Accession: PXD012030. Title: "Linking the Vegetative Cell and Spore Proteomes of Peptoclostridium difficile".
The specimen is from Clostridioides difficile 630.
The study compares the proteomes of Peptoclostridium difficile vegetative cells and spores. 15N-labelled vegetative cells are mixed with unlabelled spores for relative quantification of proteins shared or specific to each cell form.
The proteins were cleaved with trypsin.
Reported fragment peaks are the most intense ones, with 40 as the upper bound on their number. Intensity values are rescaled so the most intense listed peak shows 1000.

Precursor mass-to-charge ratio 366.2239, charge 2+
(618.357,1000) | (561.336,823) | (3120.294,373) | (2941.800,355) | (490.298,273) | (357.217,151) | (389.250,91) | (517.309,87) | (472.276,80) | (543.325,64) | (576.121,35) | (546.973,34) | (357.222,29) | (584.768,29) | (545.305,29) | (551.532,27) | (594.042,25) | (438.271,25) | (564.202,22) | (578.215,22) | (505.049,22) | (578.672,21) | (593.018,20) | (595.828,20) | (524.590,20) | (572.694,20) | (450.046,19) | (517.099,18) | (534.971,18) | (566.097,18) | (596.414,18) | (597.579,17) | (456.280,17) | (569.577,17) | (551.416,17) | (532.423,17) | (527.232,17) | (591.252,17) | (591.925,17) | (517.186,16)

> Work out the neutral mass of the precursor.
730.433 Da = 2 × (m/z − 1.00728).

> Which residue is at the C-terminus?
R = arginine.

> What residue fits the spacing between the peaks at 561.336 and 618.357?
A residue mass of 57.021, that of glycine (G), matches the observed gap of 57.021.

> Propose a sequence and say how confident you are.
LGATITR
Probability correct: 99%

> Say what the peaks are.
y6 618.36
y5 561.34
y4 490.30
p-18(2+) 357.22
y3 389.25
y5-18 543.33
b5-18 438.27
b5 456.28

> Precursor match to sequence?
Error -0.7 ppm vs. calculated m/z 366.2241.